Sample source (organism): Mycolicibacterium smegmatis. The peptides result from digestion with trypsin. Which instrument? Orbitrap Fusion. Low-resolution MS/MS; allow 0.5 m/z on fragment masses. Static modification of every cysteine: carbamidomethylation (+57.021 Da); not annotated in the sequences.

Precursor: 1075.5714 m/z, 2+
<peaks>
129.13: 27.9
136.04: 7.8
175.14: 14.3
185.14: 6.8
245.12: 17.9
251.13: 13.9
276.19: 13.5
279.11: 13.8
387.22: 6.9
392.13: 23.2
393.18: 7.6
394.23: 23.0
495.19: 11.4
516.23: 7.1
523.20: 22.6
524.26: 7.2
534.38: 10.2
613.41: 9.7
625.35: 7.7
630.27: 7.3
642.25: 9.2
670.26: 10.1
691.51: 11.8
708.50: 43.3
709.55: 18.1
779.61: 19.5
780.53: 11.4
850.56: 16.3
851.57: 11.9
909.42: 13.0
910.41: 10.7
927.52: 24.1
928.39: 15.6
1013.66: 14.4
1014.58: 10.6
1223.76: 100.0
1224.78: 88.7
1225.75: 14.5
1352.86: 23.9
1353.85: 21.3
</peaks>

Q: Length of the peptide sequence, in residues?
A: The peptide has 18 residues.

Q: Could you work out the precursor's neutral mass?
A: 2149.128 Da, where the mass equals 2 times (m/z − 1.00728).

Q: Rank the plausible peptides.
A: MFDEFKEPLYAAPPLLLR
How sure: 99%

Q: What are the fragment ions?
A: 136.04 (immonium Y); 175.14 (y1); 251.13 (a2); 279.11 (b2); 394.23 (b3); 495.19 (a4); 523.20 (b4); 524.26 (b4 isotope); 642.25 (a5); 670.26 (b5); 691.51 (y6-NH3); 708.50 (y6); 709.55 (y6 isotope); 779.61 (y7); 780.53 (y7 isotope); 850.56 (y8); 909.42 (b7-H2O); 927.52 (b7 or y16-H2O^2); 1013.66 (y9); 1014.58 (y9 isotope); 1223.76 (y11); 1224.78 (y11 isotope); 1352.86 (y12); 1353.85 (y12 isotope)

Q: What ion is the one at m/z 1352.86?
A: m/z 1352.86 is assigned as y12, that is, the last 12 residues (EPLYAAPPLLLR), charge 1+.

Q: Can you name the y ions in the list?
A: y1, y6, y7, y8, y9, y11 and y12.

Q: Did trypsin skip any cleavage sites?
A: Uncut after K6; total 1.